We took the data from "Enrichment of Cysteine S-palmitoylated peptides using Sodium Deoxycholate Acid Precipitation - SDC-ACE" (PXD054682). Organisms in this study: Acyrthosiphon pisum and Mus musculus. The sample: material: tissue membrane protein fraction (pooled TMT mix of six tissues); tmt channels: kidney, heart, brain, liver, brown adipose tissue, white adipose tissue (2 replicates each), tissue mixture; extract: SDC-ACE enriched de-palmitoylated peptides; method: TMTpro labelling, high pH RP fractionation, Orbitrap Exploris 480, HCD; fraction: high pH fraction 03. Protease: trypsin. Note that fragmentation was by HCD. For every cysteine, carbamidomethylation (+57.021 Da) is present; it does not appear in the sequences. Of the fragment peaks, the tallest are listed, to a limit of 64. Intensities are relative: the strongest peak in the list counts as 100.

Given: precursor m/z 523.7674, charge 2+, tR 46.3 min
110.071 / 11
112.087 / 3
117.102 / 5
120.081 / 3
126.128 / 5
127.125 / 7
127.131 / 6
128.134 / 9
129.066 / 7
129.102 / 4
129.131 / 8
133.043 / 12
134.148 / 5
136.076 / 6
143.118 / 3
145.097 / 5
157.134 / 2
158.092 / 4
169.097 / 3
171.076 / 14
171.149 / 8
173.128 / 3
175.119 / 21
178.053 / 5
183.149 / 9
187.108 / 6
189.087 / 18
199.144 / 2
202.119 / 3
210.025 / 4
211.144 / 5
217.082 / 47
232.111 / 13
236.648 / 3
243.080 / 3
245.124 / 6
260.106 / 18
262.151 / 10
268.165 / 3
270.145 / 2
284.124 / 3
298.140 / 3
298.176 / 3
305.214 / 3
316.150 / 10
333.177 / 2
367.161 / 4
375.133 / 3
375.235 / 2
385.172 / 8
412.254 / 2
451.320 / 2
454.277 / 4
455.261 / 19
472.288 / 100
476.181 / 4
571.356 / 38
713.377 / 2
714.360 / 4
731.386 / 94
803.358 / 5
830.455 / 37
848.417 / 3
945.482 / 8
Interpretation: TDVCVPISR - secure
Calculated monoisotopic mass: 1045.5226 Da
Precursor error: -2.3 ppm
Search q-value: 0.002
From protein: Probable D-lactate dehydrogenase, mitochondrial (Ldhd, Q7TNG8)
Organism: Mus musculus
Observed mass: 1045.520 Da
Order not fixed by the main ion series: none
Peak labels: 112.09 -> Imm-R-NH3, 133.04 -> Imm-C(cam), 158.09 -> y1-NH3+, 175.12 -> y1+, 183.15 -> int. PI-CO, 189.09 -> a2+, 211.14 -> int. PI, 217.08 -> b2+, 232.11 -> int. VC-CO, 236.65 -> y4++, 245.12 -> y2-NH3+, 260.11 -> int. VC, 262.15 -> y2+, 298.14 -> b3-H2O+, 298.18 -> int. PIS, 316.15 -> b3+, 375.13 -> int. DVC, 375.24 -> y3+, 454.28 -> y4-H2O+, 455.26 -> y4-NH3+, 472.29 -> y4+, 476.18 -> b4+, 571.36 -> y5+, 713.38 -> y6-H2O+, 714.36 -> y6-NH3+, 731.39 -> y6+, 830.46 -> y7+, 945.48 -> y8+